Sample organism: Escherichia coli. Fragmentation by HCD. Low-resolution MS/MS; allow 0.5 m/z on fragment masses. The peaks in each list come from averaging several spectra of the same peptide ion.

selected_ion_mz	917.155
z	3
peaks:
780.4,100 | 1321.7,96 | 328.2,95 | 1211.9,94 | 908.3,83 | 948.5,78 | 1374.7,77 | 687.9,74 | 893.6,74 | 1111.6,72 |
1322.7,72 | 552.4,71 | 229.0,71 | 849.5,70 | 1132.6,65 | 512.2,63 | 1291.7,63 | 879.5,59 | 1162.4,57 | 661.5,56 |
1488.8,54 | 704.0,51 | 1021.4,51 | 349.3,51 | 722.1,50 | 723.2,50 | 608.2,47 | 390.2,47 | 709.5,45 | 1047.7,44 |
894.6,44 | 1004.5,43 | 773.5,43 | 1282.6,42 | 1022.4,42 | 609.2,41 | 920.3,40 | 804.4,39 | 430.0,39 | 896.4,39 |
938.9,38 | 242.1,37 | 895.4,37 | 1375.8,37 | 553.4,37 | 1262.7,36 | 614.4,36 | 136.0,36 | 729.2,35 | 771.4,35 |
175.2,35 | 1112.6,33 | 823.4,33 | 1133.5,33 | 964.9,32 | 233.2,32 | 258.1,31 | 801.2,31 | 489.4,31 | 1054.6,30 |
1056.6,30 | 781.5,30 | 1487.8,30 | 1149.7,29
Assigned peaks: imm Y 136.0; b2 229.0; b3 328.2; y3 390.2; y5 608.2; b12²⁺ 687.9; y6 709.5; b7 771.4; b14²⁺ 801.2; y23³⁺ 879.5; y8 893.6; y8 13C 894.6; b17²⁺ 964.9; y9 or b18²⁺ 1021.4; y19²⁺ 1111.6; b10 1132.6; b10 13C 1133.5; y10 1149.7; y20²⁺ 1162.4; y21²⁺ 1211.9; y11 1262.7; b12 1374.7; b13 1487.8
Match: NNVVTSRPYTIEILQQALTFANEK
Certainty: 99%
PTMs: none
Calculated monoisotopic mass: 2748.4446 Da
Matched intensity: 39%
Cleavages seen: 15 of 23
Organism: Escherichia coli
Stretches of unproven order: S6-R7, P8-T10, I11-E12, F20-A21, N22-K24